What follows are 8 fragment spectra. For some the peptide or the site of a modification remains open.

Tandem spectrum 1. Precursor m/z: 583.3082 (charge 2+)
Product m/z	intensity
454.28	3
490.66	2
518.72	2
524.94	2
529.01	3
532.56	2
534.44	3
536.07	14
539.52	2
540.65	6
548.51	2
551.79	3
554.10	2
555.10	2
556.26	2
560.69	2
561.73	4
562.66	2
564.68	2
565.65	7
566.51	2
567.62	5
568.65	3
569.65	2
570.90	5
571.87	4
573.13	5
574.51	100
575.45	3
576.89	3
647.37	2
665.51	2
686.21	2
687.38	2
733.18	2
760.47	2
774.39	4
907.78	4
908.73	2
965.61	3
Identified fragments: none made
Candidate sequences: no reliable match

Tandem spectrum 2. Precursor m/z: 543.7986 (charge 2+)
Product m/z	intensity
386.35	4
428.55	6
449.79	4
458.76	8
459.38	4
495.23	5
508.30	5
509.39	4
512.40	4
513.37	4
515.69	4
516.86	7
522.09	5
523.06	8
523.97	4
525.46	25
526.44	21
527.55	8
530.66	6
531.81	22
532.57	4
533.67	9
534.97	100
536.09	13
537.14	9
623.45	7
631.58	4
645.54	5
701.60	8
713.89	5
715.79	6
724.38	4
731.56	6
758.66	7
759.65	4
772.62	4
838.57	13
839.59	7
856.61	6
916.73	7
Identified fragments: y7 at 701.60, y8 +G at 758.66, y10 +SA at 916.73, y10^2 at 458.76, b5 at 386.35, y5-H2O at 525.46, b8-H2O at 623.45, p-H2O^2 at 534.97, y8 iso1 at 759.65
Candidate sequences:
  AVSAGGTPGLTR | speculative, 35%

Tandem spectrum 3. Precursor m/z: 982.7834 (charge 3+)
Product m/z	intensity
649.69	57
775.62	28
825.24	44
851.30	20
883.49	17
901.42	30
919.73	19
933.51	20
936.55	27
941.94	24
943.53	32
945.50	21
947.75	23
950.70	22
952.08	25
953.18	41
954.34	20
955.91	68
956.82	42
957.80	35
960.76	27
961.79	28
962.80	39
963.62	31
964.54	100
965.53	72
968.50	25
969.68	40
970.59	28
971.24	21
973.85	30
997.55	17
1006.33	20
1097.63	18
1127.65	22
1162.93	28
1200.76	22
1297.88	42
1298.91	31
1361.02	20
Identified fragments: none made
Candidate sequences: no confident match

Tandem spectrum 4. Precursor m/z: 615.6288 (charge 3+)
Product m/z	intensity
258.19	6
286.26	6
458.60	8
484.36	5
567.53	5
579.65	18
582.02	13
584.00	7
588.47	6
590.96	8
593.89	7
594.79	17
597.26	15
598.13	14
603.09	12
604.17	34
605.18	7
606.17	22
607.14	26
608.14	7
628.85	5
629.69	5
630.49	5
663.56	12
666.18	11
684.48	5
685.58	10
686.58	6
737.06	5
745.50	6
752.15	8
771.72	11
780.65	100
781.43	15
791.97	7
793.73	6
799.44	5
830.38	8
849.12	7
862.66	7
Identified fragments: y10^2 at 594.79, y11^2 +A at 630.49, y12^2 +A at 666.18, y15^2 +GTA at 780.65, y16^2 +V at 830.38, b2 +WV at 286.26
Candidate sequences:
  WVGTAAATGDYPFSHHK | good, 95%

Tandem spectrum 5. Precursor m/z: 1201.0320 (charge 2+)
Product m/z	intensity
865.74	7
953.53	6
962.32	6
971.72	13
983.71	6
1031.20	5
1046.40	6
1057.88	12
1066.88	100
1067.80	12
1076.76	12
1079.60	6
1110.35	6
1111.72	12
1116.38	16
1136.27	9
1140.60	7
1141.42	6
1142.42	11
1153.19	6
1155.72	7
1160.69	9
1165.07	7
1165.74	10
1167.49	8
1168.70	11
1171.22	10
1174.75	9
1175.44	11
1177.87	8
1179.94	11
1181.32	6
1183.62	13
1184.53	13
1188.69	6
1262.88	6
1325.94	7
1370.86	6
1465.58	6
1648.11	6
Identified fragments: none made
Candidate sequences:
  FYTTDFDEM(+15.99)EQLFNTEINK | tentative, 60%

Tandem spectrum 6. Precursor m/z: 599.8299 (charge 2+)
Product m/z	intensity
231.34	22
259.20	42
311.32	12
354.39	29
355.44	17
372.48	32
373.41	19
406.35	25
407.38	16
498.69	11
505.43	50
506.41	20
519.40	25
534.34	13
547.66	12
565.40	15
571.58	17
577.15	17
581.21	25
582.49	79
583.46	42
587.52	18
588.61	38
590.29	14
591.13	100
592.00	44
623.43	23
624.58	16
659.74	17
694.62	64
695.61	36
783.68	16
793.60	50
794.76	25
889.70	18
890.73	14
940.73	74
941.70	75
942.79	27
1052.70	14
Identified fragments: none made
Candidate sequences: unknown

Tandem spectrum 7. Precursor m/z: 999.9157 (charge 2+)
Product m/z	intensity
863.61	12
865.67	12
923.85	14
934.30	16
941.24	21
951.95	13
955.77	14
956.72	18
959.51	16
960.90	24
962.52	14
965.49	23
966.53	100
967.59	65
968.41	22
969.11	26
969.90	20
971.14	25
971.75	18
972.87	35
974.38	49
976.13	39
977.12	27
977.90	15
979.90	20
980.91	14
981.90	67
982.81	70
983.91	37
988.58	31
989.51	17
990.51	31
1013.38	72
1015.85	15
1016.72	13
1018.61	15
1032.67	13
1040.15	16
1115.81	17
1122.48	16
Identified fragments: none made
Candidate sequences: no reliable match

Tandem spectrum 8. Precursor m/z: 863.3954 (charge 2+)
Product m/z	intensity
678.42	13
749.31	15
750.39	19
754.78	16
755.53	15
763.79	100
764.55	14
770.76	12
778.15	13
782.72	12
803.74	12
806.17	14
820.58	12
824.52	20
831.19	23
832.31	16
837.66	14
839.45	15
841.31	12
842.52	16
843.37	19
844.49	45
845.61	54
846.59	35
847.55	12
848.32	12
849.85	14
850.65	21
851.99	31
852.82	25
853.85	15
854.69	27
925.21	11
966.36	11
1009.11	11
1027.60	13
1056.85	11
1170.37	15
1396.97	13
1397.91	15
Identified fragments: y8 at 966.36, p-H2O^2 at 854.69
Candidate sequences:
  SGGVADSWNIDYQASR | tentative, 60%

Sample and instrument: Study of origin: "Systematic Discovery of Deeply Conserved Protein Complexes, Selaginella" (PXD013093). Taxonomy: Selaginella moellendorffii. The enzyme used for digestion was trypsin. The mass spectrometer was Orbitrap Fusion Lumos. Fragments were measured at unit resolution, so match them within 0.5 m/z.